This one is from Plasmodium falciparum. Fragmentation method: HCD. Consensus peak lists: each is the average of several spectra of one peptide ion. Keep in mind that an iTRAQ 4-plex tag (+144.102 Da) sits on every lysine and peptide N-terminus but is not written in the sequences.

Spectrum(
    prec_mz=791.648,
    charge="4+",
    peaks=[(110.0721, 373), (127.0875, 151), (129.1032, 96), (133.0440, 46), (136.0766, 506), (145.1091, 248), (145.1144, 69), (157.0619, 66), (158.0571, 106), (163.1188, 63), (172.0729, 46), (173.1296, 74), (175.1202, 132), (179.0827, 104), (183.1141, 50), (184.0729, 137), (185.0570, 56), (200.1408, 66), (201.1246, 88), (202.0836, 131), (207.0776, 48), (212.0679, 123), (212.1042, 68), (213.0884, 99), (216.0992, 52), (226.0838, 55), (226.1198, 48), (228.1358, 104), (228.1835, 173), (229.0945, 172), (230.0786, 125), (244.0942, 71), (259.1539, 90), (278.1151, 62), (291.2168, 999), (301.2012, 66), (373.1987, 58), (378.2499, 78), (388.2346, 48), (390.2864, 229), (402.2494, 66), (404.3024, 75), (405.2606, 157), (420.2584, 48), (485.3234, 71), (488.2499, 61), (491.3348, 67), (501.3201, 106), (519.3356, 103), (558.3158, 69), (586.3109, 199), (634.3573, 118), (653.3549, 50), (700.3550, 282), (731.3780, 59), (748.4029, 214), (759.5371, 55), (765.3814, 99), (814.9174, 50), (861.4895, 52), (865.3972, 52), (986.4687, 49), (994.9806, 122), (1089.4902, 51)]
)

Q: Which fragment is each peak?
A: y1+ 291.2168; b5+ 700.3550; tag ion 145.1091; y2+ 390.2864; y5+ 748.4029; b4+ 586.3109; b16++ 994.9806; y4+ 634.3573; y3-H2O+ 501.3201; y3+ 519.3356; b11++ 765.3814; b1+ 259.1539; a4+ 558.3158; y5-NH3+ 731.3780; b2+ 373.1987; y6+ 861.4895; b12++ 814.9174; b16-NH3++ 986.4687

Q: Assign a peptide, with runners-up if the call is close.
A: NNNVNPDESEKVGSTDINSLNDEVK (confident)

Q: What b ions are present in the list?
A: b1, b2, b4, b5, b11, b12 and b16.

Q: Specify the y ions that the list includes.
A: y1, y2, y3, y4, y5 and y6.

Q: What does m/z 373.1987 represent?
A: Ion b2+ is the peak at m/z 373.1987: the first 2 residues (NN), charge 1+.